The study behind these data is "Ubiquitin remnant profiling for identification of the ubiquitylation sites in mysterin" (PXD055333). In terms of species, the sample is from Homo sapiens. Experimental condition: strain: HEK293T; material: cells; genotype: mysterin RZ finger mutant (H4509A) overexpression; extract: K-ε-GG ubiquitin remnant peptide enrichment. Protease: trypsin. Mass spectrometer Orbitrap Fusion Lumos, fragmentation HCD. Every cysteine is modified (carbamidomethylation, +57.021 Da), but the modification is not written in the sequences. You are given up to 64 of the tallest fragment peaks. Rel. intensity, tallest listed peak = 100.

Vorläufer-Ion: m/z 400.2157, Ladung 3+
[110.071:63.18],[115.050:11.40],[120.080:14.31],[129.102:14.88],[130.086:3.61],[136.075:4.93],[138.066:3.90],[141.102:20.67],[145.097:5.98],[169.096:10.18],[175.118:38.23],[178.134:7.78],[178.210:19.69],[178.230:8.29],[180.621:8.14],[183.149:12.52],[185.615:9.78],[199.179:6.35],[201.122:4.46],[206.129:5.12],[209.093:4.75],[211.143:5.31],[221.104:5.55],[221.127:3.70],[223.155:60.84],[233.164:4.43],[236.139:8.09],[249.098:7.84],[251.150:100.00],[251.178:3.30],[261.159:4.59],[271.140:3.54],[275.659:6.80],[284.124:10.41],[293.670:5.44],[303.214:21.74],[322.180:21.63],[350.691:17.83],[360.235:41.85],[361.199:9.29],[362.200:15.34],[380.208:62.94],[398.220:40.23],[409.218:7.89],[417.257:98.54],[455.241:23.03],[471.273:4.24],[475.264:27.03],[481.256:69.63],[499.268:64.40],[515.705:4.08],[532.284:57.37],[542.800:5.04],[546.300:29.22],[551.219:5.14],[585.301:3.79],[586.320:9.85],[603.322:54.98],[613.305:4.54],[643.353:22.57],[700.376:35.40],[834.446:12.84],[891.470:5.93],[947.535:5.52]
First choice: HLFTPADK(gg)R (prob. 0.99)
Precursor error: -0.2 ppm; Share of listed intensity explained: 65%; Bond coverage: 7 of 8; Source protein: Exosome complex exonuclease RRP44 (DIS3, Q9Y2L1); Residues: 371-379; Organism: Homo sapiens
Explained peaks: 251.150 [b2], 417.257 [y2], 481.256 [b4-H2O], 499.268 [b4], 110.071 [imm(H)], 380.208 [b3-H2O], 223.155 [a2], 532.284 [y3], 603.322 [y4], 398.220 [b3], 175.118 [y1], 700.376 [y5], 141.102 [internal PA-CO], 350.691 [y5++], 120.080 [imm(F)], 284.124 [internal PAD], 169.096 [internal PA], 261.159 [internal LF], 233.164 [internal LF-CO], 471.273 [a4]